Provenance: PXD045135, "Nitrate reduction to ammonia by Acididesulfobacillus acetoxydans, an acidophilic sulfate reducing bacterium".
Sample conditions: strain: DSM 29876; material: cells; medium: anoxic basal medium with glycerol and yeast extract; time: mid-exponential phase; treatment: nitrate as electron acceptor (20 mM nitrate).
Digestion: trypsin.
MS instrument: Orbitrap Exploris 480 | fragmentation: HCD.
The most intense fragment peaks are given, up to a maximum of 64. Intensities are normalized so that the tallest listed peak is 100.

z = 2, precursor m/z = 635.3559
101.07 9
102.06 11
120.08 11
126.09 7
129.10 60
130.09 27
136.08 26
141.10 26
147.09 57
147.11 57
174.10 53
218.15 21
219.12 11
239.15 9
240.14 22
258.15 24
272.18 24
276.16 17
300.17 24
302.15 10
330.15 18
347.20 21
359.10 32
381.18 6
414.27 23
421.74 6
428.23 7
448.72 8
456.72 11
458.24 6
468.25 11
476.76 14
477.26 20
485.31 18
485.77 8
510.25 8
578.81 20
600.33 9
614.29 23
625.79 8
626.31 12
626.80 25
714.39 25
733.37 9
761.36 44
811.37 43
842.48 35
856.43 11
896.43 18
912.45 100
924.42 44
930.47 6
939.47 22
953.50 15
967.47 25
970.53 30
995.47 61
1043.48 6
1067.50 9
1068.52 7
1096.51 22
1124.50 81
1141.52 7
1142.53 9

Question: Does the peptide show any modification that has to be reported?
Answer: None to report.

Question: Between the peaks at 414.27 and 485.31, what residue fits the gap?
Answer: Peak-to-peak difference 71.04; matches alanine (A), residue mass 71.04.

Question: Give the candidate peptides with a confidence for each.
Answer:
#1 LWQKNDAPVAK - firm

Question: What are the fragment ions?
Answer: 129.10 y1-H2O | 147.11 y1 | 842.48 y8 | 970.53 y9 | 130.09 y1-NH3 | 714.39 y7 | 272.18 a2 | 300.17 b2 | 414.27 y4 | 218.15 y2 | 477.26 y9-NH3²⁺ | 578.81 y10²⁺ | 485.31 y5 | 953.50 b8 | 476.76 y9-H2O²⁺ | 468.25 b8-H2O²⁺ | 856.43 b7 | 600.33 y6 | 101.07 immonium Q | 485.77 y9²⁺ | 428.23 b3 | 421.74 y8²⁺

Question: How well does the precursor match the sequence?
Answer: Since the calculated m/z is 635.3511, the error works out to +7.5 ppm.

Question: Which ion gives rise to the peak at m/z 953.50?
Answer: The peak at m/z 953.50 is b8: the first 8 residues (LWQKNDAP), charge 1+.